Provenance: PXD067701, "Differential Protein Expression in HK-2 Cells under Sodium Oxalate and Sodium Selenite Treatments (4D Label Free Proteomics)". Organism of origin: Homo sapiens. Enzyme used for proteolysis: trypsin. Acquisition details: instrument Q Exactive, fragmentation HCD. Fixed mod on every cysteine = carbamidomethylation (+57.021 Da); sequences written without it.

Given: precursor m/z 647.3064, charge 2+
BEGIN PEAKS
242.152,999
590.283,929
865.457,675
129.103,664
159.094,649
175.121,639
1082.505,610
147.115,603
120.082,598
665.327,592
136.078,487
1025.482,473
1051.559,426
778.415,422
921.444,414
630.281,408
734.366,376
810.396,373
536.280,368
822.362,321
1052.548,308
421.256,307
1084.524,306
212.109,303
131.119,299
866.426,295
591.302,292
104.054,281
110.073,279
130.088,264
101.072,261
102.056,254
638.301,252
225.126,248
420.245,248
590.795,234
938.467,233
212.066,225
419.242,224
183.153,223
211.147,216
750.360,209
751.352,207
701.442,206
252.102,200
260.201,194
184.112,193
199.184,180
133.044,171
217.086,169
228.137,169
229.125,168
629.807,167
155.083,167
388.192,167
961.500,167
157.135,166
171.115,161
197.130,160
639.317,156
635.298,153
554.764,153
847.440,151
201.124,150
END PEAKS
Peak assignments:
y1 +R 175.121
y3 +FV 421.256
y4 +D 536.280
y5 +E 665.327
y6 +L 778.415
y7 +S 865.457
y8 +C 1025.482
y9 +G 1082.505
y10(2+) +P 590.283
b2 +NP 212.109
y7-H2O 847.440
b3-NH3 252.102
a2 184.112
p-H2O(2+) 638.301
immonium E 102.056
immonium F 120.082
immonium C(cam) 133.044
Top candidate: NPGCSLEDFVR
Assignment confidence: 99%
Calculated monoisotopic mass: 1292.5819 Da
Error: +12.6 ppm
Matched intensity: 35%
Bond coverage: 9 of 10
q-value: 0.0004
From protein: Rab3 GTPase-activating protein catalytic subunit (RAB3GAP1, Q15042)
Protein positions: 690-700
Taxon: Homo sapiens
Measured neutral mass: 1292.598 Da
Termini: one end was not made by the enzyme